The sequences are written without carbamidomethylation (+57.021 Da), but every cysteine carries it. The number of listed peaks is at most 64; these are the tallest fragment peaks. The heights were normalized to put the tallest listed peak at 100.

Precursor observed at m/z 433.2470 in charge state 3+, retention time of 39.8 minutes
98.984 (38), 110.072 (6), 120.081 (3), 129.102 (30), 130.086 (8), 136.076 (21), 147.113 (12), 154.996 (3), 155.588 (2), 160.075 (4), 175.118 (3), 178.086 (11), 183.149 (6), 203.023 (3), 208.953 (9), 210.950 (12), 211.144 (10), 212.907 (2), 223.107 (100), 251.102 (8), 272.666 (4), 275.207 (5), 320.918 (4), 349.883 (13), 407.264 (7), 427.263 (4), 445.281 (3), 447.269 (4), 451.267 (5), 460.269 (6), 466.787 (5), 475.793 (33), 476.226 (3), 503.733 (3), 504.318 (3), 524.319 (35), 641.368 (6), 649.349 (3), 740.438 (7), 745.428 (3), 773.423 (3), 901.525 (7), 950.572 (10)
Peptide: SYPPLVHASAKK
Chance of being right: 0.99
Modified residues: none | Monoisotopic mass: 1296.7190 Da | Intensity explained: 71% | Bond coverage: 8 of 11 | Measured neutral mass: 1296.719 Da
Peak labels: 110.072 H immonium; 129.102 y1-H2O; 130.086 y1-NH3; 136.076 Y immonium; 147.113 y1; 183.149 int(PL-CO); 211.144 int(PL); 223.107 a2; 251.102 b2; 275.207 y2; 349.883 y10+++; 407.264 int(PPLV); 427.263 y8++; 447.269 int(PLVH); 466.787 y9-H2O++; 475.793 y9++; 504.318 y5; 524.319 y10++; 641.368 y6; 740.438 y7; 950.572 y9

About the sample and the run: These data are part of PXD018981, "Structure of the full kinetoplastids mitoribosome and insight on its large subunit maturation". The study's record names Leishmania tarentolae and Trypanosoma cruzi cruzi. enzyme=trypsin. The instrument was Q Exactive.